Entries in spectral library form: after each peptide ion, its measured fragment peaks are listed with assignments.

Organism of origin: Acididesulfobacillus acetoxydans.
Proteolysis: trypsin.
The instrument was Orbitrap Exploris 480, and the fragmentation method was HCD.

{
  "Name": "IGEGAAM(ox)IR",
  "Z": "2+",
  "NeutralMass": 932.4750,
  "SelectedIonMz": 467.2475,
  "peak_list": [[102.056, 8, "Imm-E"], [129.103, 22], [143.118, 9, "a(2)"], [157.098, 6], [159.078, 3, "internal GE-CO"], [171.114, 33, "b(2)"], [173.130, 2], [175.120, 9, "y(1)"], [187.073, 9, "internal GE"], [187.145, 11], [201.125, 2], [215.140, 3], [240.137, 3], [244.094, 5, "internal GEG"], [246.158, 9], [253.642, 2, "y(4)²⁺"], [258.146, 3], [287.136, 2], [288.206, 8, "y(2)"], [289.162, 2, "y(5)²⁺"], [300.156, 5, "b(3)"], [311.137, 4], [315.132, 2, "internal GEGA"], [326.232, 2], [341.189, 5], [371.246, 2], [400.219, 2], [401.700, 2, "y(8)-H2O²⁺"], [432.224, 9], [435.242, 9, "y(3)"], [442.280, 6, "y(4)-CH4SO"], [457.746, 2], [458.170, 3], [458.243, 5, "parent-H2O²⁺"], [487.756, 2], [506.279, 20, "y(4)"], [513.321, 4, "y(5)-CH4SO"], [514.315, 2], [543.268, 2], [561.262, 17], [562.269, 24], [570.340, 28, "y(6)-CH4SO"], [571.798, 16], [577.316, 10, "y(5)"], [628.339, 3], [634.338, 44, "y(6)"], [656.851, 2], [674.349, 4], [675.357, 12], [681.375, 2], [699.379, 16, "y(7)-CH4SO"], [705.341, 2], [729.383, 3], [738.391, 3], [745.376, 2, "y(7)-H2O"], [756.403, 57, "y(8)-CH4SO"], [763.378, 23, "y(7)"], [775.402, 4], [776.400, 19], [802.396, 6, "y(8)-H2O"], [803.386, 3, "y(8)-NH3"], [820.402, 100, "y(8)"], [821.589, 2], [897.438, 6]]
}
Confidence: very high, 99%

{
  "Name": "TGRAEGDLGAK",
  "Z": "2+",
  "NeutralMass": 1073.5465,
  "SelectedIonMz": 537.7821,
  "peak_list": [[101.072, 63], [110.071, 10], [129.103, 53, "y(1)-H2O"], [130.087, 17, "y(1)-NH3"], [131.082, 27, "a(2)"], [147.114, 47, "y(1)"], [159.077, 27, "b(2)"], [165.102, 12], [169.537, 6], [175.119, 23], [218.150, 14, "y(2)"], [218.792, 5], [260.197, 25], [262.140, 18], [275.173, 9, "y(3)"], [276.134, 7], [287.136, 9], [312.179, 27], [388.258, 25, "y(4)"], [394.221, 7], [448.748, 7], [449.245, 23], [449.740, 21, "y(9)-H2O²⁺"], [520.272, 12], [521.251, 10], [523.292, 9], [527.245, 18], [527.341, 6], [528.782, 23, "parent-H2O²⁺"], [529.277, 24, "parent-NH3²⁺"], [638.279, 7], [639.283, 8], [641.336, 10], [659.338, 7], [671.352, 11, "y(7)-H2O"], [672.348, 28], [687.311, 52, "b(7)"], [688.301, 6], [760.385, 6, "y(8)"], [769.433, 8], [786.429, 25], [787.442, 100], [814.379, 13], [857.410, 22, "b(9)"], [898.470, 12, "y(9)-H2O"], [900.449, 17], [928.458, 27, "b(10)"], [946.476, 10]]
}
Confidence: very high, 99%

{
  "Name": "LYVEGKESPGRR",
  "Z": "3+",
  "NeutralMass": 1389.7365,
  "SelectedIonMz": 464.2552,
  "peak_list": [[110.072, 4], [111.075, 4], [113.071, 5], [129.103, 26], [132.721, 4], [136.076, 31, "Imm-Y"], [147.113, 10], [171.077, 5], [175.120, 10, "y(1)"], [188.103, 5], [216.098, 15], [218.150, 12], [219.152, 12], [246.091, 10], [249.162, 38, "a(2)"], [249.191, 7], [250.162, 5], [277.155, 15, "b(2)"], [295.105, 5], [317.128, 5], [318.131, 6], [343.479, 4], [357.234, 18], [372.205, 5, "y(10)³⁺"], [406.741, 4], [415.234, 5, "y(7)²⁺"], [426.898, 5], [443.749, 29, "y(8)²⁺"], [447.210, 15], [454.751, 11], [466.270, 8], [490.748, 5], [494.777, 10], [499.264, 7, "y(9)-H2O²⁺"], [508.193, 5], [508.271, 49, "y(9)²⁺"], [509.262, 4], [517.334, 5], [535.438, 5], [549.286, 6, "y(10)-NH3²⁺"], [557.805, 100, "y(10)²⁺"], [558.801, 10], [630.822, 7, "y(11)-NH3²⁺"], [639.338, 49, "y(11)²⁺"], [652.306, 5], [713.458, 57]]
}
Confidence: very high, 99%